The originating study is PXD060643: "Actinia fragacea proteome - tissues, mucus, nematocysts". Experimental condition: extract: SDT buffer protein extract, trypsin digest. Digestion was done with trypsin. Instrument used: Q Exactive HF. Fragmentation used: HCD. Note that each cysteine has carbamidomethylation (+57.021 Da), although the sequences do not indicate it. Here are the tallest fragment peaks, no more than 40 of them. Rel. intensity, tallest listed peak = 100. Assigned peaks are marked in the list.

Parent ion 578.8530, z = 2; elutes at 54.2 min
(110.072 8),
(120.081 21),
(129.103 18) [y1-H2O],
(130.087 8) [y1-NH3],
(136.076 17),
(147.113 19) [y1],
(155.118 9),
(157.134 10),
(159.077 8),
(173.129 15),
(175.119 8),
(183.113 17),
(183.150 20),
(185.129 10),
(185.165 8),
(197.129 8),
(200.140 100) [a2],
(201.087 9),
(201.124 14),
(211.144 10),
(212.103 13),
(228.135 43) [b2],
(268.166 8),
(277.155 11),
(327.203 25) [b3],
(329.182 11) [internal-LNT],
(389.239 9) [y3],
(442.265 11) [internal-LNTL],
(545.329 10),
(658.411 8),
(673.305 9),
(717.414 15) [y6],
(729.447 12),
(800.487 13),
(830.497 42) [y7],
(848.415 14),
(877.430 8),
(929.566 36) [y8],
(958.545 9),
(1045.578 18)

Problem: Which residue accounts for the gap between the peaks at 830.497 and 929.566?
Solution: The gap amounts to 99.069; the matching residue is valine (V) at residue mass 99.068.

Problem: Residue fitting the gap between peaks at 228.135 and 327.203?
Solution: The difference is 99.068, which corresponds to valine (V), residue mass 99.068.

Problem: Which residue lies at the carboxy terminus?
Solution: Lysine [K].

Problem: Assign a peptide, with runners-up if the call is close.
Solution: NLVLNTLIEK
Confidence in the match: confident
Probable second peptide in the scan: ASAEAALADVLK/2 at m/z 579.82, with b2 at 159.08 | y5 at 545.33 | y6 at 658.41 | y7 at 729.45 | y8 at 800.49